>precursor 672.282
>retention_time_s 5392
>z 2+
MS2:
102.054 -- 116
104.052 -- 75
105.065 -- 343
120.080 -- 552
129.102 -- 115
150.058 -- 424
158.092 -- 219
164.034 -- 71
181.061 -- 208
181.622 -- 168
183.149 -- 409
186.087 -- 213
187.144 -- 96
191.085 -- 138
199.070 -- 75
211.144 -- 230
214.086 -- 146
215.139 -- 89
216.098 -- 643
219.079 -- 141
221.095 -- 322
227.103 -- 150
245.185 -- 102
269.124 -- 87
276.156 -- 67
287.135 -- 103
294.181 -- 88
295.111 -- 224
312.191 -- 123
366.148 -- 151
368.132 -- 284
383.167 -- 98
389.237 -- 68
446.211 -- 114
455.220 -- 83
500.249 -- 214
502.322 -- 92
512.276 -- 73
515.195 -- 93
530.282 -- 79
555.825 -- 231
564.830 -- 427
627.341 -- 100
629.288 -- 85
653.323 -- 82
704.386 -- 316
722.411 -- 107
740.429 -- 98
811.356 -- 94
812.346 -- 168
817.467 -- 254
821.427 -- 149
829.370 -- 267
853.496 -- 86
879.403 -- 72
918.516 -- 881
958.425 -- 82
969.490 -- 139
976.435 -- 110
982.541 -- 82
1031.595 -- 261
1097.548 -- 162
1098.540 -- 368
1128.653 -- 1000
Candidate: NATNVEEAFM(+15.99)AM
Confidence in the match: confident, 99%
Formula: C55H86N14O21S2 | Calculated monoisotopic mass: 1342.5533 Da | Share of listed intensity explained: 30% | Backbone bonds with an ion: 8 of 11 | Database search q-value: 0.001 | Observed mass: 1342.549 Da | Termini: one end was not made by the enzyme | Order not fixed by the main ion series: N1-A2, N4-V5, E7-A8
Peak annotations: 150.058 is y1, 221.095 is y2, 368.132 is y3, 515.195 is y4, 186.087 is b2, 287.135 is b3, 500.249 is b5, 629.288 is b6, 829.370 is b8, 976.435 is b9, 269.124 is b3-H2O, 383.167 is b4-H2O, 811.356 is b8-H2O, 812.346 is b8-NH3, 958.425 is b9-H2O, 158.092 is a2, 366.148 is int. AFM(+15.99), 102.054 is imm. E, 104.052 is imm. M, 120.080 is imm. F

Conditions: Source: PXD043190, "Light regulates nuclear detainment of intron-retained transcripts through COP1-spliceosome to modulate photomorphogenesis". In terms of species, the sample is from Arabidopsis thaliana. Conditions of this sample: genotype: DCS2 overexpression (YFP tag); treatment: immunoprecipitation bait DCS2 (YFP tag). Proteins were proteolysed with trypsin. Instrument used: Orbitrap Fusion. Fragmentation used: HCD.